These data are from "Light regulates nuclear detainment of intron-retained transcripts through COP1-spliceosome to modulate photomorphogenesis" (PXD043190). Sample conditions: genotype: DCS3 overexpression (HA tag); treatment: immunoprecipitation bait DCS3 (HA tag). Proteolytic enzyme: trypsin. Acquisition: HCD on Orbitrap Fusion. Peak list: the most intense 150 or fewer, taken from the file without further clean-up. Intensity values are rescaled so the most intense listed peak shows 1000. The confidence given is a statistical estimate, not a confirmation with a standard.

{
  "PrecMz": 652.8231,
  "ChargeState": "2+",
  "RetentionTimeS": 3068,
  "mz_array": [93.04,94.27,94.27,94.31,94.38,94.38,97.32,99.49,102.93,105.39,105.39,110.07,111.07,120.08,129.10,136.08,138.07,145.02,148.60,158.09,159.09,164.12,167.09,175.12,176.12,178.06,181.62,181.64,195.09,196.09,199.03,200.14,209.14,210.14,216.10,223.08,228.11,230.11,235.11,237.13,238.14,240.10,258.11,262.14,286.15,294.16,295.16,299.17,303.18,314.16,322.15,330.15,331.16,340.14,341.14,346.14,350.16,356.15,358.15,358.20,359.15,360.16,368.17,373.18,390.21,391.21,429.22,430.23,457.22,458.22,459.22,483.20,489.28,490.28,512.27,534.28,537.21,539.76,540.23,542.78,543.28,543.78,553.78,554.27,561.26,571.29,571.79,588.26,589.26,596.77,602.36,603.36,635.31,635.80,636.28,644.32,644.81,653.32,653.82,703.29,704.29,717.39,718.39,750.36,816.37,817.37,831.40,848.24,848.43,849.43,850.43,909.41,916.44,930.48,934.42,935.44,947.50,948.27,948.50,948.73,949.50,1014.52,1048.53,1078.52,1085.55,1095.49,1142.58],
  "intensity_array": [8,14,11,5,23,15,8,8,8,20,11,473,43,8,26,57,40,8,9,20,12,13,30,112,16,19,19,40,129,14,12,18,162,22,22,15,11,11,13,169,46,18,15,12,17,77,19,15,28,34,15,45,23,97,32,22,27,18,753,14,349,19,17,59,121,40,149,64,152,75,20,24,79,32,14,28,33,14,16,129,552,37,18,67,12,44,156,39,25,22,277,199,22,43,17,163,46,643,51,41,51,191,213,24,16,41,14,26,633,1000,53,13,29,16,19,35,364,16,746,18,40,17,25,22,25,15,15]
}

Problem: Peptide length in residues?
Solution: The peptide has 11 residues.

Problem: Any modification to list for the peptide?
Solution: The answer is no.

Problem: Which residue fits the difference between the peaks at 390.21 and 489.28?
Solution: The match is valine (V): gap 99.07, residue mass 99.07.

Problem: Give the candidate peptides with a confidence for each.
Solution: YGHVMDLVSQR - 99%

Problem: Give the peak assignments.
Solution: 110.07: imm(H) | 111.07: imm(H)+i | 136.08: imm(Y) | 158.09: y1-NH3 | 167.09: GH-CO internal | 175.12: y1 | 176.12: y1+i | 195.09: GH internal | 196.09: GH internal+i | 209.14: HV-CO internal | 210.14: HV-CO internal+i | 216.10: SQ internal | 237.13: HV internal | 238.14: HV internal+i | 286.15: y2-NH3 | 294.16: GHV internal | 295.16: GHV internal+i | 303.18: y2 | 330.15: a3 | 331.16: a3+i | 340.14: b3-H2O | 341.14: b3-H2O+i | 346.14: VMD internal | 358.15: b3 | 359.15: b3+i | 360.16: MDL internal | 368.17: HVM internal | 373.18: y3-NH3 | 390.21: y3 | 391.21: y3+i | 429.22: a4 | 430.23: a4+i | 457.22: b4 | 458.22: b4+i | 459.22: VMDL internal | 483.20: HVMD internal | 489.28: y4 | 490.28: y4+i | 542.78: y9^2 | 571.29: y10^2 | 588.26: b5 | 589.26: b5+i | 602.36: y5 | 603.36: y5+i | 703.29: b6 | 717.39: y6 | 816.37: b7 | 831.40: y7-NH3 | 848.43: y7 | 947.50: y8

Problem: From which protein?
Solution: Serine/threonine-protein phosphatase BSL1 (BSL1, Q8L7U5), residues 153 to 163; number of other genes with the same peptide: 1.

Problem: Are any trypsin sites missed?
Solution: No missed cleavages.

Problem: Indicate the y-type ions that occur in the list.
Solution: y1, y2, y3, y4, y5, y6, y7, y8, y9 and y10.